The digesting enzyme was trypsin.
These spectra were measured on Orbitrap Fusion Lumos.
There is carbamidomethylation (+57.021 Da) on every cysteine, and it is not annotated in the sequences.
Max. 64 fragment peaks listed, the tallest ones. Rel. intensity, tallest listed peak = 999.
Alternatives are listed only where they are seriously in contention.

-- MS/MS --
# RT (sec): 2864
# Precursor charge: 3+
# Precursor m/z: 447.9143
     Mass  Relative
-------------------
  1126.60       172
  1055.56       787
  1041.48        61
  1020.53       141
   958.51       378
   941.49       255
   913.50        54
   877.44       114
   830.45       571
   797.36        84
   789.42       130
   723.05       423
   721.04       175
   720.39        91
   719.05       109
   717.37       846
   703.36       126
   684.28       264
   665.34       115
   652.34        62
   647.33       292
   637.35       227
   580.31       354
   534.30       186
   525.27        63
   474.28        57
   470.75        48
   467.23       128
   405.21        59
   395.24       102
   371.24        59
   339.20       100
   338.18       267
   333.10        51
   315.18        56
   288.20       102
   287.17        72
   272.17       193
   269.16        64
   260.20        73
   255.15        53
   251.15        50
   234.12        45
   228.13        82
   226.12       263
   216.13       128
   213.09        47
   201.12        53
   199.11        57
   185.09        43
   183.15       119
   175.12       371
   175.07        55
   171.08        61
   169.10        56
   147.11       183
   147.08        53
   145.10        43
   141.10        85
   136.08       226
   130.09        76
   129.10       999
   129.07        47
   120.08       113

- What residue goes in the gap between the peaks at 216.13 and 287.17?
  The gap amounts to 71.04; the matching residue is alanine (A) at residue mass 71.04.

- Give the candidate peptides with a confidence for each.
  SKAPQLHLEYR [secure]

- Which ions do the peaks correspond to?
  immonium Y (136.08) | internal-AP-CO (141.10) | internal-AP (169.10) | y1 (175.12) | b2-NH3 (199.11) | b2 (216.13) | internal-PQ (226.12) | internal-LH (251.15) | b3-H2O (269.16) | b3 (287.17) | y2 (338.18) | internal-PQL (339.20) | y3 (467.23) | y7-H2O^2+ (470.75) | y4 (580.31) | y5 (717.37) | y6 (830.45) | y7-NH3 (941.49) | y7 (958.51) | y8 (1055.56) | y9 (1126.60)

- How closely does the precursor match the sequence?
  The theoretical m/z is 447.9140, which gives an error of +0.7 ppm.

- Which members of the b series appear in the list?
  b2 and b3.

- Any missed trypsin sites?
  No cut occurred after K2, so the count is 1.

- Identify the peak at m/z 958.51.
  For m/z 958.51, the assignment is y7: the last 7 residues (QLHLEYR), charge 1+.